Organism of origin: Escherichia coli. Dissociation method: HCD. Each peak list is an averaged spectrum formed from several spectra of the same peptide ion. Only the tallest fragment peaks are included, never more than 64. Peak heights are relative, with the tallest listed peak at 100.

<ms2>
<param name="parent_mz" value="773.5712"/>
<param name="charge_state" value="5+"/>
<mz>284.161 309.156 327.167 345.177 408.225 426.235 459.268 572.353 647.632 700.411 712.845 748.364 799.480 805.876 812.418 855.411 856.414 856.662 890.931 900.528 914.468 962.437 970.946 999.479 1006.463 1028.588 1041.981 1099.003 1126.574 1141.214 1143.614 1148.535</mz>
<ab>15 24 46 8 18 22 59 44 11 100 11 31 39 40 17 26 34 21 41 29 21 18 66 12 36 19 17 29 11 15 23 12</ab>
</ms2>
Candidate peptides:
* PTTVN[Deamidated]GGTVHFKGEVVN[Deamidated]AAC[Carbamidomethyl]AVDAGS[Phospho]VDQTVQLGQVR | 30%
* PTT[Phospho]VN[Deamidated]GGTVHFKGEVVN[Deamidated]AAC[Carbamidomethyl]AVDAGSVDQTVQLGQVR | 10%
* PT[Phospho]TVN[Deamidated]GGTVHFKGEVVN[Deamidated]AAC[Carbamidomethyl]AVDAGSVDQTVQLGQVR | 10%
* PTTVN[Deamidated]GGT[Phospho]VHFKGEVVN[Deamidated]AAC[Carbamidomethyl]AVDAGSVDQTVQLGQVR | 5%
* other | 45%
These differ only in where the modification sits.
Assignments for the leading candidate: {"y4": 459.268, "y5": 572.353, "y6": 700.411, "y7": 799.480, "y8": 900.528, "y9": 1028.588, "y10": 1143.614}